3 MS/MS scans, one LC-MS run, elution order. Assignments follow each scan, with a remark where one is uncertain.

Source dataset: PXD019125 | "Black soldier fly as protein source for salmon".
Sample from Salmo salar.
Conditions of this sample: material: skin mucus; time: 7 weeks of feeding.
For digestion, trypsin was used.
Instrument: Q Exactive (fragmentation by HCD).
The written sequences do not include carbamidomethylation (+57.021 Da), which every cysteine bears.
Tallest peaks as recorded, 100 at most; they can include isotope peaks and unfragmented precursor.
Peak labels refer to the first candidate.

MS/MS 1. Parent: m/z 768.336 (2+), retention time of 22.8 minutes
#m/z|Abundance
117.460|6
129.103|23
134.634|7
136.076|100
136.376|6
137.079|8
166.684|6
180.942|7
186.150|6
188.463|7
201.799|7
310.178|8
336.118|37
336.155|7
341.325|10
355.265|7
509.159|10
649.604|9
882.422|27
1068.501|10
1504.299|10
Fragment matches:
  129.103 y(1)-18
  136.076 immonium Y
  137.079 immonium Y isotope
  310.178 y(2)
  336.118 b(3)
  882.422 y(7)
  1068.501 y(8)
Proposed sequence: GDYMWSNNKEYK via the M+1 peak
Posterior probability: 90%
Share of listed intensity explained: 67%
Backbone bonds with an ion: 4 of 11
Protein: Mannose-specific lectin (LOC106597230, A0A1S3QW80)
Protein positions: 15-26
Order taken from the database: G1-Y3, S6-E10, Y11-K12

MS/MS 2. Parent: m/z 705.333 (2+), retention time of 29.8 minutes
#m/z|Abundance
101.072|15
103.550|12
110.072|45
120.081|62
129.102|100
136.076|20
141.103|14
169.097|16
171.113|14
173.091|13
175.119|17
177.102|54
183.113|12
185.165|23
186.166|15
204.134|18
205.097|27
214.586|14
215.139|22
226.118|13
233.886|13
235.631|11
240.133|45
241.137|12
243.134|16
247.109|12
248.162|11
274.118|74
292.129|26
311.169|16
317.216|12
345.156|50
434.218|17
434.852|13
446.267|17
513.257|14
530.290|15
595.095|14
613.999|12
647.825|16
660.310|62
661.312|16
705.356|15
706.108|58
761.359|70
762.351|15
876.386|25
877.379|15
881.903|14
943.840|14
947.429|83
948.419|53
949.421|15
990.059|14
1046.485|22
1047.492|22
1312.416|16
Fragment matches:
  101.072 immonium Q
  120.081 immonium F
  171.113 internal-AV
  175.119 y(1)
  177.102 a(2)
  205.097 b(2)
  274.118 b(3)-18
  292.129 b(3)
  345.156 b(4)-18
  434.218 y(3)
  660.310 y(5)
  661.312 y(5) isotope
  761.359 y(6)
  876.386 y(7)
  947.429 y(8)
  1046.485 y(9)
  1047.492 y(9) isotope
Proposed sequence: GFSAVADTPEMQR via the M+1 peak
Posterior probability: 99%
Share of listed intensity explained: 45%
Backbone bonds with an ion: 9 of 12
Order taken from the database: G1-F2, P9-E10, M11-Q12

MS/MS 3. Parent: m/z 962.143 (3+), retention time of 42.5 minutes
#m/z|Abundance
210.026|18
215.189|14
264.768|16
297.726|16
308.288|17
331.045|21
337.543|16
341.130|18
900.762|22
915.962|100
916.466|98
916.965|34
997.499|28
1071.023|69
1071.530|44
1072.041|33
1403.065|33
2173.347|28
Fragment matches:
  915.962 y(18)^2
  916.466 y(18)^2 isotope
  916.965 y(18)^2 2nd isotope
  997.499 y(19)^2
  1071.023 y(20)^2
  1071.530 y(20)^2 isotope
  1072.041 y(20)^2 2nd isotope
Proposed sequence: AIPTCTVFYPSDGVSAERSVELAANTK via the M+1 peak
Posterior probability: 60%